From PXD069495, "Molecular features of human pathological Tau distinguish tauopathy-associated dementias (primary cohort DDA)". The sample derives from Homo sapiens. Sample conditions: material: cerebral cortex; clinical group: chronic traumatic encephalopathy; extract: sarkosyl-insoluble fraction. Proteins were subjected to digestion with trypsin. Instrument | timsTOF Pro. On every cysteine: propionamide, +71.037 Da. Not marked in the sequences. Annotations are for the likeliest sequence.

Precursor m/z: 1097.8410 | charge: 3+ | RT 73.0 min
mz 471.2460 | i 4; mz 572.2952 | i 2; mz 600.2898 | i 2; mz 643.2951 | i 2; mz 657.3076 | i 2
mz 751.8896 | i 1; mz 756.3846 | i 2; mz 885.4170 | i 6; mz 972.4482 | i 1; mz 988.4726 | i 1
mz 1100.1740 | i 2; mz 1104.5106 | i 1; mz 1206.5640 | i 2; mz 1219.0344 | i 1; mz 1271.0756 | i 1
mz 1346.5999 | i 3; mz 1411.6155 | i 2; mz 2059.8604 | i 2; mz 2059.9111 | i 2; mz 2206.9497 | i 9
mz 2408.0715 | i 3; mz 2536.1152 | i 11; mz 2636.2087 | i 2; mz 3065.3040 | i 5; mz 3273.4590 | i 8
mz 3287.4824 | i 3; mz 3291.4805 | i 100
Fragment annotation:
b4: 471.2460
a5: 572.2952
b5: 600.2898
b6: 657.3076
b7: 756.3846
b8: 885.4170
b9: 972.4482
y8: 988.4726
y23 2+: 1346.5999
b18: 2059.9111
y18: 2206.9497
y21: 2536.1152
y26: 3065.3040
p: 3291.4805
Assignment: IIDEEGVESINDM[+15.9949]FHENAMLQTENNNLR - possible or IIDEEGVESINDMFHENAM[+15.9949]LQTENNNLR - unlikely
Same sequence; the site is what is uncertain.
Precursor neutral mass: 3290.501 Da